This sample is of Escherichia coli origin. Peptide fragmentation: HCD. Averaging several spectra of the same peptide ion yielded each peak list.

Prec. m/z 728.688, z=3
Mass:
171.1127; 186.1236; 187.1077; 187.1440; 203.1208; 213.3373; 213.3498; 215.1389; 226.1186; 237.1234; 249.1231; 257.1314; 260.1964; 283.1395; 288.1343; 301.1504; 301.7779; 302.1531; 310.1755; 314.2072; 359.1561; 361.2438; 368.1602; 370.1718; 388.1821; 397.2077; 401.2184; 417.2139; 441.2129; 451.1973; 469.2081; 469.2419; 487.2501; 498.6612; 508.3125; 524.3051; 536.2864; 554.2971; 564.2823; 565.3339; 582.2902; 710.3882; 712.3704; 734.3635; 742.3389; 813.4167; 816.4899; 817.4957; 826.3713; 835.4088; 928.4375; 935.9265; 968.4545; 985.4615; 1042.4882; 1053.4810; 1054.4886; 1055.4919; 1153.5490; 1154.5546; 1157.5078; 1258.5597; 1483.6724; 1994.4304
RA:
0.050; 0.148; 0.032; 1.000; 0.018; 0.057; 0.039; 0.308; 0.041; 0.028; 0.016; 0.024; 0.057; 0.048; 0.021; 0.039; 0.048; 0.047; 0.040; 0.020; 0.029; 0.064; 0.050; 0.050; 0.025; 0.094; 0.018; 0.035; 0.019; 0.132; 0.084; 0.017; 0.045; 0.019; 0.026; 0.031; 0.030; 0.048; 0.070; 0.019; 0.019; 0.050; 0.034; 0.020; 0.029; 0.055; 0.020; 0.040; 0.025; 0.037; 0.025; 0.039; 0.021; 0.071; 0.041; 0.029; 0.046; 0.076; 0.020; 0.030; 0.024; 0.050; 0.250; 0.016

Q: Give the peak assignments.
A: y2 at 310.18 | y3 at 397.21 | y4 at 524.31 | y6 at 712.37 | y7 at 813.42 | y8 at 928.44 | y9 at 1042.49 | y10 at 1157.51 | y11 at 1258.56 | y13 at 1483.67 | y13^2 at 742.34 | y17^2 at 935.93 | y18^2 at 985.46 | b2 at 215.14 | b3 at 314.21 | a2 at 187.14 | GK internal at 186.12 | VS internal at 187.11 | PQ internal at 226.12 | DGK internal at 301.15 | VSDG internal at 359.16 | SDGK internal at 388.18 | TGMI[Methyl] internal at 417.21

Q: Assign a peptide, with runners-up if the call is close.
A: TIVSDGKPQTDNDTGMI[Methyl]SYK 99%